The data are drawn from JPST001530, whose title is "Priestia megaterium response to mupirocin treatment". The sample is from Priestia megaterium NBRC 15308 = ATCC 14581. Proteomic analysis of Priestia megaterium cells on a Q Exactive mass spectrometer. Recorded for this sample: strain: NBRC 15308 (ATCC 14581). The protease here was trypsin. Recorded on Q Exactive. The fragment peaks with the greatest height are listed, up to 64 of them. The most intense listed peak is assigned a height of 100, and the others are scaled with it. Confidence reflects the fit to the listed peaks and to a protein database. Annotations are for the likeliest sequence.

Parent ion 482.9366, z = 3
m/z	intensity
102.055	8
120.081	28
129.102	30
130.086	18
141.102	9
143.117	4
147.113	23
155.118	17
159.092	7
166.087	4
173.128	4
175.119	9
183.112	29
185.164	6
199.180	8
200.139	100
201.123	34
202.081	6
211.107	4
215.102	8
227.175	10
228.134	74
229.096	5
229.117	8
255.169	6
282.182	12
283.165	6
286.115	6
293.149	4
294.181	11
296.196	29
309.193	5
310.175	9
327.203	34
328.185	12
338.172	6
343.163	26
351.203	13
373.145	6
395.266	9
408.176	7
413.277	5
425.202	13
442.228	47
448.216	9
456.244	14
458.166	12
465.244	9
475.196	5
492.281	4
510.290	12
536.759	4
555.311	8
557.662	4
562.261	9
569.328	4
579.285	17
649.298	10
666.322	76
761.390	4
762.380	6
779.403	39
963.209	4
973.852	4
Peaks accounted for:
- 147.113: y1
- 294.181: y2
- 351.203: y3
- 465.244: y4
- 579.285: y5
- 666.322: y6
- 779.403: y7
- 228.134: b2
- 327.203: b3
- 442.228: b4
- 555.311: b5
- 129.102: y1-H2O
- 130.086: y1-NH3
- 448.216: y4-NH3
- 562.261: y5-NH3
- 649.298: y6-NH3
- 761.390: y7-H2O
- 762.380: y7-NH3
- 211.107: b2-NH3
- 309.193: b3-H2O
- 310.175: b3-NH3
- 425.202: b4-NH3
- 200.139: a2
- 173.128: LS-CO internal
- 183.112: LS-H2O internal
- 199.180: II-CO internal
- 201.123: LS internal
- 202.081: SN internal
- 215.102: VD internal
- 227.175: II internal
- 229.117: DI internal
- 286.115: NNG internal
- 328.185: LVD internal
- 373.145: SNNG internal
- 120.081: immonium F
Candidate: NLVDIILSNNGFK
Confidence: almost certain, 99%
Modifications: none | Formula: C65H107N17O20 | Calculated monoisotopic mass: 1445.7878 Da | Intensity explained: 75% | Bonds covered: 11 of 12 | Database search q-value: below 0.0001 | From protein: Methionine synthase (metH, A0A0B6AFT3) | Protein positions: 729-741 | Organism: Priestia megaterium